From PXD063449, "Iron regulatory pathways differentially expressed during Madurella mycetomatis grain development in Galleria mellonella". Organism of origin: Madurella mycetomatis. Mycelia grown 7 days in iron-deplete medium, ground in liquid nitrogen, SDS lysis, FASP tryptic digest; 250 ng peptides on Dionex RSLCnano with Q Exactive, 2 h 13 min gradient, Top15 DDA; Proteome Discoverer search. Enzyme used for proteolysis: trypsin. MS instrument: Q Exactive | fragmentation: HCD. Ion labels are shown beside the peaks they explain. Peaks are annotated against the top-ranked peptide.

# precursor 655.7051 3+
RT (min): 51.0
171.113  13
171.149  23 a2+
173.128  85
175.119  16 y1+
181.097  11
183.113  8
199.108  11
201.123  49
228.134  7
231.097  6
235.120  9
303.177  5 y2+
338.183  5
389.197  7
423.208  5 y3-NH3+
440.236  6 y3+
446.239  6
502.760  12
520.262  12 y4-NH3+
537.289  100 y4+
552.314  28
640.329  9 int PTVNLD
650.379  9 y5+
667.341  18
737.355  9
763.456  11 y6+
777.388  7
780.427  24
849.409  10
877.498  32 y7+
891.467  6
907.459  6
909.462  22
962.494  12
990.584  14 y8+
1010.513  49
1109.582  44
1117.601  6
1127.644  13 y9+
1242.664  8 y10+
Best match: VVPTVNLDHLNLIPHQR (confidence 0.99)
Modifications: none | Matched intensity: 36% | Bonds covered: 10 of 16 | Protein match: Aspartate-semialdehyde dehydrogenase (MMYC01_207305, A0A175VYF7) | Position in protein: 69-85 | Termini: one end was not made by the enzyme | Residues the ladder does not order: V1-L7